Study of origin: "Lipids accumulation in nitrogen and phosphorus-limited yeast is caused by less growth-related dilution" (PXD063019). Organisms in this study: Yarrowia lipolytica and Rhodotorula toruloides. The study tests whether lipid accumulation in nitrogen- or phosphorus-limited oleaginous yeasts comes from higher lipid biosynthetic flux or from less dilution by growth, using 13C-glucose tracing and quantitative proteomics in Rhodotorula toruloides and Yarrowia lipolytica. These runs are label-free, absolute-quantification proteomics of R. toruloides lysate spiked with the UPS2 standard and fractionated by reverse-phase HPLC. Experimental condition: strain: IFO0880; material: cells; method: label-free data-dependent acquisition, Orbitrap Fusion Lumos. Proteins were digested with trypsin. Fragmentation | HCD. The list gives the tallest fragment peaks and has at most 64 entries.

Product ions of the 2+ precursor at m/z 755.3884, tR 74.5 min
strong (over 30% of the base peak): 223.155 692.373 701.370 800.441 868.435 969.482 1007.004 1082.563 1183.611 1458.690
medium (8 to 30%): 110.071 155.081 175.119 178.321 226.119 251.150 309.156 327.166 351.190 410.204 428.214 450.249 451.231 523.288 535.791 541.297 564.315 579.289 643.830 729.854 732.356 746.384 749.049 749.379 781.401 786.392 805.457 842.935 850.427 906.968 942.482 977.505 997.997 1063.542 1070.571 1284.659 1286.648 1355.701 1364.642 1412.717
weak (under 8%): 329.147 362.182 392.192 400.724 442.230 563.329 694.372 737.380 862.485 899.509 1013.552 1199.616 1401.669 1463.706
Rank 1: PGATTITSSMLGAFR
P(correct): 0.99
Not ruled out: -
PTMs: none; Molecular formula: C65H108N18O21S; Theoretical neutral mass: 1508.7657 Da; Mass error: -2.3 ppm; Intensity explained: 40%; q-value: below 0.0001; Order taken from the database: G12-F14
Fragment matches: b2 (155.081) | y1 (175.119) | b3 (226.119) | b4-H2O (309.156) | b4 (327.166) | b5-H2O (410.204) | b5 (428.214) | y4 (450.249) | b6-H2O (523.288) | b6 (541.297) | y5 (563.329) | y6 (694.372) | precursor-H2O^2 (746.384) | y7 (781.401) | y8-H2O (850.427) | y8 (868.435) | y9 (969.482) | y10 (1082.563) | y11 (1183.611) | y12 (1284.659) | y13 (1355.701) | y14 (1412.717)